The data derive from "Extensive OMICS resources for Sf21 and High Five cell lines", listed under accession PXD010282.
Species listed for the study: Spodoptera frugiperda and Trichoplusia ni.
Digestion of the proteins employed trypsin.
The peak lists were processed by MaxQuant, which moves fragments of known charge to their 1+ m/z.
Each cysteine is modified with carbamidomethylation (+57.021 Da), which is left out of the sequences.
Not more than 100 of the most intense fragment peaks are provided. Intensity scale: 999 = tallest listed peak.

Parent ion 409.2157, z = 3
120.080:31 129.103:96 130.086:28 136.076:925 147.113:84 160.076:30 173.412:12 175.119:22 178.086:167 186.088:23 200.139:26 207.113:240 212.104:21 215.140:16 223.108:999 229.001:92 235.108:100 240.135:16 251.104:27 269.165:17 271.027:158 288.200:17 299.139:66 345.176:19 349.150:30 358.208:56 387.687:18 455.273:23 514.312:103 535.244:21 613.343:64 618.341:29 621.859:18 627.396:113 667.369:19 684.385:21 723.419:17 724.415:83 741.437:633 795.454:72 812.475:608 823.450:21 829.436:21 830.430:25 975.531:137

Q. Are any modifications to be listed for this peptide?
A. No, none to report.

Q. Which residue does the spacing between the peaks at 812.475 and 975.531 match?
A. The spacing comes out at 163.056. That corresponds to tyrosine (Y), residue mass 163.063.

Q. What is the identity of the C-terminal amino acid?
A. Lysine (K).

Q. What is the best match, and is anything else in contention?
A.
  SYYANLRPNK	0.99

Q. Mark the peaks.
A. 147.113 -> y1, 358.208 -> y3, 514.312 -> y4, 627.396 -> y5, 741.437 -> y6, 812.475 -> y7, 975.531 -> y8, 251.104 -> b2, 129.103 -> y1-H2O, 130.086 -> y1-NH3, 724.415 -> y6-NH3, 795.454 -> y7-NH3, 223.108 -> a2, 186.088 -> internal-AN, 207.113 -> internal-YA-CO, 212.104 -> internal-PN, 235.108 -> internal-YA, 349.150 -> internal-YAN, 455.273 -> internal-ANLR, 136.076 -> imm(Y)

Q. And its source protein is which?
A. Uncharacterized protein LOC118264824 (LOC118264824, A0A9R0E8P1, Spodoptera frugiperda), residues 335 to 344; number of other genes with the same peptide: 2.

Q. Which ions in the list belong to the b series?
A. b2.